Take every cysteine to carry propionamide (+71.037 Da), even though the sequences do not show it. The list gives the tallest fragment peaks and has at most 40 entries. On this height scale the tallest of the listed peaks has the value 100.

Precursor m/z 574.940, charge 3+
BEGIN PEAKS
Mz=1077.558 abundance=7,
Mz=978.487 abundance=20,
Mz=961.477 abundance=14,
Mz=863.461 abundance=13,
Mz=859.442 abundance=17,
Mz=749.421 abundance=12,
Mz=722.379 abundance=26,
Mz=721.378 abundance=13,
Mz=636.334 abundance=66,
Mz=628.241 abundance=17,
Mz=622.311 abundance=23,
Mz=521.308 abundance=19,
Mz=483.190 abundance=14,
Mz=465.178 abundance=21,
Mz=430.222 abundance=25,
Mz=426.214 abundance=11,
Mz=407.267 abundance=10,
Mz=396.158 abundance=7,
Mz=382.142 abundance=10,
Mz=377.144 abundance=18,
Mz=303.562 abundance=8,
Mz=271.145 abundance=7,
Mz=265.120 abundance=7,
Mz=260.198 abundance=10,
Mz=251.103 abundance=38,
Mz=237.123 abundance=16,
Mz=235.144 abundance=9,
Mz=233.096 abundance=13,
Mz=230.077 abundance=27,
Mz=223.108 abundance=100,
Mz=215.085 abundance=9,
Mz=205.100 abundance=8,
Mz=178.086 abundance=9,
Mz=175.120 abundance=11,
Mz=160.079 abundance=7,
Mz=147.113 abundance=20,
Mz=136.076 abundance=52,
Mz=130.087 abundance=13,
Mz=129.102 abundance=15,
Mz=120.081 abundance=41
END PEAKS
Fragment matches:
| m/z | ion |
|---|---|
| 223.11 | a2 |
| 636.33 | y5 |
| 136.08 | Y immonium |
| 120.08 | F immonium |
| 251.10 | b2 |
| 230.08 | internal DN |
| 465.18 | b4-H2O |
| 978.49 | y8 |
| 147.11 | y1 |
| 521.31 | y4 |
| 377.14 | internal DNF |
| 628.24 | b5-H2O |
| 237.12 | internal TY-CO |
| 129.10 | y1-H2O |
| 483.19 | b4 |
| 130.09 | y1-NH3 |
| 863.46 | y7 |
| 233.10 | internal MT |
| 749.42 | y6 |
| 407.27 | y3 |
| 382.14 | b3 |
| 260.20 | y2 |
| 215.09 | internal MT-H2O |
| 205.10 | internal MT-CO |
| 265.12 | internal TY |
| 396.16 | internal YMT |
| 1077.56 | y9 |
Candidate peptides:
1) SYMTYVDNIDNFLK | near certain
Elemental formula: C78H115N17O25S
Intensity explained: 77%
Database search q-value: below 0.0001
Order not fixed by the main ion series: S1-Y2

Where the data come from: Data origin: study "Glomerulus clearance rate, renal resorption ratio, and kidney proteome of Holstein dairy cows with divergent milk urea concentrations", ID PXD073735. The sample material stems from Bos taurus. Conditions of this sample: strain: German Holstein; material: kidney cortex and medulla; medium: total mixed ration, 15% crude protein. For digestion, trypsin was used. Which instrument? Q Exactive HF.